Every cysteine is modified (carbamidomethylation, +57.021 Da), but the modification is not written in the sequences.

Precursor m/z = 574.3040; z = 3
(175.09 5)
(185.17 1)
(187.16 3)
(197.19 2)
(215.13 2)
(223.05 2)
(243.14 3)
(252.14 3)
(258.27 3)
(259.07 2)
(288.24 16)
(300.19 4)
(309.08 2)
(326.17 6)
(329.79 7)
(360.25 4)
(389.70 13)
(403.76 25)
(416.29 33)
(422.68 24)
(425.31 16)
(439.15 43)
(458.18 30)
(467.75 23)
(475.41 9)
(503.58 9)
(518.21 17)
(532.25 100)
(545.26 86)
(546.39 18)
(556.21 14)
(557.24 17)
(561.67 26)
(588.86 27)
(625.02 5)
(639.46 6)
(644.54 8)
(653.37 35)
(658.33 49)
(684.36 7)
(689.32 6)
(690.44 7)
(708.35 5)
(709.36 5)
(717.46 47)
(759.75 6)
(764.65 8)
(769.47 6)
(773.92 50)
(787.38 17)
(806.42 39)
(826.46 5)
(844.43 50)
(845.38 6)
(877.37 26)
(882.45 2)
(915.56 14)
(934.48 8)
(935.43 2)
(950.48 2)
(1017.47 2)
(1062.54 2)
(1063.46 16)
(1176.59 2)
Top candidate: SSQRMISSQ[+0.9840]VISQLR [0.40]; SSQ[+0.9840]RMISSQVISQLR [0.10]; VDGSVNAYAINVSQKR [0.05]
Fragment assignments under the best match: [(288.24, "y2 +LR"), (416.29, "y3 +Q"), (252.14, "y4(2+) +S"), (844.43, "y7 +Q[+0.9840]VI"), (422.68, "y7(2+)"), (545.26, "y14(3+)"), (877.37, "b8"), (439.15, "b8(2+)"), (653.37, "b12(2+)"), (717.46, "b13(2+) +Q"), (826.46, "y7-18"), (557.24, "y10-18(2+)"), (467.75, "y12-18(3+)"), (708.35, "b13-18(2+)"), (503.58, "b9(2+) or y4"), (773.92, "y13(2+) or b14(2+)"), (845.38, "y7+i")]

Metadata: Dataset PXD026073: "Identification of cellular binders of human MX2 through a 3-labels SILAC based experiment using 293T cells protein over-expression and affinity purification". The analysed material came from Homo sapiens. Protein cleavage by trypsin. Acquisition instrument: LTQ Orbitrap Velos. Expect fragment mass errors of up to 0.5 m/z.